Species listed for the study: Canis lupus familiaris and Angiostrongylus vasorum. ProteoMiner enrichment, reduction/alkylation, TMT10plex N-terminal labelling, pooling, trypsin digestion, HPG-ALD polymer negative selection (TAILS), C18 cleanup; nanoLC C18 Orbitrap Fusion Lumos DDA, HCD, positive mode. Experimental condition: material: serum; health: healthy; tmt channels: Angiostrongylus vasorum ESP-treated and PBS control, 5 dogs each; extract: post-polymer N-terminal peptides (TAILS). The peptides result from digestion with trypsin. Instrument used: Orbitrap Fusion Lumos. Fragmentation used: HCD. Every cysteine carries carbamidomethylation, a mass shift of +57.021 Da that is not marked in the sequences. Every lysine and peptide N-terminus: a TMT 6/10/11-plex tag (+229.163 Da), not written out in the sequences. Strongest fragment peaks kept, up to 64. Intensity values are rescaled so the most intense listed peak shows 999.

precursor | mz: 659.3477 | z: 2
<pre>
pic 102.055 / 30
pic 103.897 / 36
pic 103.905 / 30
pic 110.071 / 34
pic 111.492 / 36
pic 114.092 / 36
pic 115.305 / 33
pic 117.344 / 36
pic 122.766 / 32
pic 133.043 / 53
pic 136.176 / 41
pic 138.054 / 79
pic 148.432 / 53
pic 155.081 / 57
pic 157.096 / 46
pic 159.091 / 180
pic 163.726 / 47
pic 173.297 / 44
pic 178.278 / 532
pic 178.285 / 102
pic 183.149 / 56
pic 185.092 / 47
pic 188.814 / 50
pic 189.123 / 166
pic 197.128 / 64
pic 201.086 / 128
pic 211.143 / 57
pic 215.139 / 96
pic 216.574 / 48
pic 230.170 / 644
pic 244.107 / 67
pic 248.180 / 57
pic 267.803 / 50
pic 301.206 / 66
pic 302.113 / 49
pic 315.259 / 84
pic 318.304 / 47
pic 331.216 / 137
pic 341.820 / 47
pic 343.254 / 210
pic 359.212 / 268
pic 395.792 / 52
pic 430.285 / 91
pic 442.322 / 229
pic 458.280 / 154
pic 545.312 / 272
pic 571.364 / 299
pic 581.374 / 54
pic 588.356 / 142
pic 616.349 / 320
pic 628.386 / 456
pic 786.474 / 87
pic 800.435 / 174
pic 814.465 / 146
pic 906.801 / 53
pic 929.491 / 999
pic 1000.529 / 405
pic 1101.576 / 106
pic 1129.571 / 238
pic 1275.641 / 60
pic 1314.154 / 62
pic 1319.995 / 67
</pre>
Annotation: 929.491 is b6, 230.170 is intact tag, 628.386 is b4, 1000.529 is b7, 571.364 is b3, 1129.571 is b8, 442.322 is b2, 343.254 is b1, 159.091 is immonium W, 189.123 is y2, 814.465 is b5, 201.086 is int. AE, 1101.576 is a8, 786.474 is a5, 315.259 is a1, 244.107 is int. GW, 302.113 is int. WD, 102.055 is immonium E
Top candidate: IVEGWDAEIG (confident, 99%)
PTMs: only the fixed ones
Calculated monoisotopic mass: 1316.6815 Da
Error: -0.5 ppm
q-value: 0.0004
Protein match: Prothrombin (F2, A0A8C0SEK6)
Protein positions: 363-372
Cleavage: one end was not made by the enzyme
Residues the ladder does not order: I9-G10